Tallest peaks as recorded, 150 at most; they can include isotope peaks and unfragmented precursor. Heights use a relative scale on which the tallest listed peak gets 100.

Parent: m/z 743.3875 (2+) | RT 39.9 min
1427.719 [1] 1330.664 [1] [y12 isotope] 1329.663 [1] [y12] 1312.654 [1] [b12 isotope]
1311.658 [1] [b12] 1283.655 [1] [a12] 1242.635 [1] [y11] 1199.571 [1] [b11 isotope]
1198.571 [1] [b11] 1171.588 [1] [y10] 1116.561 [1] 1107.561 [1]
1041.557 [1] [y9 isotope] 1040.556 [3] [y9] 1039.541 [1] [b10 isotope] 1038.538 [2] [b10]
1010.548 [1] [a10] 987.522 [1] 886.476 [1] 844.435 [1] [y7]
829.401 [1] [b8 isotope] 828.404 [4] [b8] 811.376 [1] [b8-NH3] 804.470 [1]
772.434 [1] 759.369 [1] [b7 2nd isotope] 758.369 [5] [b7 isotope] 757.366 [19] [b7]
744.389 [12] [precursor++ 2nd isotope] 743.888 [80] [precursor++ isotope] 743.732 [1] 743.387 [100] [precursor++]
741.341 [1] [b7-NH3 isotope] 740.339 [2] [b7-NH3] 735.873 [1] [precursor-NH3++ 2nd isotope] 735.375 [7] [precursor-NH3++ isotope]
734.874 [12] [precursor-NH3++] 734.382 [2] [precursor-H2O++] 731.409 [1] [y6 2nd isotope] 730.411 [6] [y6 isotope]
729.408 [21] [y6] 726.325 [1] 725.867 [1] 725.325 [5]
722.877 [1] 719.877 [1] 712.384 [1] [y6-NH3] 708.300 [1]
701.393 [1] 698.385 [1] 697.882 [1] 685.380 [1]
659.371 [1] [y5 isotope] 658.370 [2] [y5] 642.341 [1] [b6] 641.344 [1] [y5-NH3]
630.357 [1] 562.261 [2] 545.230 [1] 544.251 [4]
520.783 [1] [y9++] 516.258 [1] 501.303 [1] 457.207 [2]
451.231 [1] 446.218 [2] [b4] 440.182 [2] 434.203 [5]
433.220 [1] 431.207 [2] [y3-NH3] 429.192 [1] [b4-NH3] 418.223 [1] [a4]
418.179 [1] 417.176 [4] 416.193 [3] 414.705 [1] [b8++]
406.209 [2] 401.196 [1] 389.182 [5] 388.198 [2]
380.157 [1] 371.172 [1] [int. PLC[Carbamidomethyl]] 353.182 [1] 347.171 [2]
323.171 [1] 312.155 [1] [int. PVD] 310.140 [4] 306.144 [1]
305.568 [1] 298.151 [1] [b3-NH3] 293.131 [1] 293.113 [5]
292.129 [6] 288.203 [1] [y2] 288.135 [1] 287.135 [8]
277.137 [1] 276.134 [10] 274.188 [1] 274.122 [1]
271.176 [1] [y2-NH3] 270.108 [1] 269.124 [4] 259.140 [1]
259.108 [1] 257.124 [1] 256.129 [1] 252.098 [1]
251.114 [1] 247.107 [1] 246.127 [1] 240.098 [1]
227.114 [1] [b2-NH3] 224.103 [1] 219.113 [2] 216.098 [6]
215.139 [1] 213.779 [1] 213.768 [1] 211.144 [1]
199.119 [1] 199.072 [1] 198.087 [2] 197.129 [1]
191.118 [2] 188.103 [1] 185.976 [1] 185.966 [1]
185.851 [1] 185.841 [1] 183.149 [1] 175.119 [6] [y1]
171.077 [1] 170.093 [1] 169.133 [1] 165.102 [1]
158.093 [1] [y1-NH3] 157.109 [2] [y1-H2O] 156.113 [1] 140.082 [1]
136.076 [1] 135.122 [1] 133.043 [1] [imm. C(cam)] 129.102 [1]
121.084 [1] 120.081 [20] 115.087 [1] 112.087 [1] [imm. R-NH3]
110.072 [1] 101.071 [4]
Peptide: RSAMPVDAPLC[Carbamidomethyl]LR - very high, 99%
Molecular formula: C62H108N20O18S2 | Calculated mass: 1484.7592 Da | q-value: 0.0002 | Taxon: Mus musculus | Residues whose order the peaks leave open: P5-V6, P9-L10

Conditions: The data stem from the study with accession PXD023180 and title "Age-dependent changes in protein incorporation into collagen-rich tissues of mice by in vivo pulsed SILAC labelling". This sample is of Mus musculus origin. Experimental condition: treatment: pulsed SILAC heavy lysine diet. Enzyme: trypsin. How were the ions fragmented? By HCD.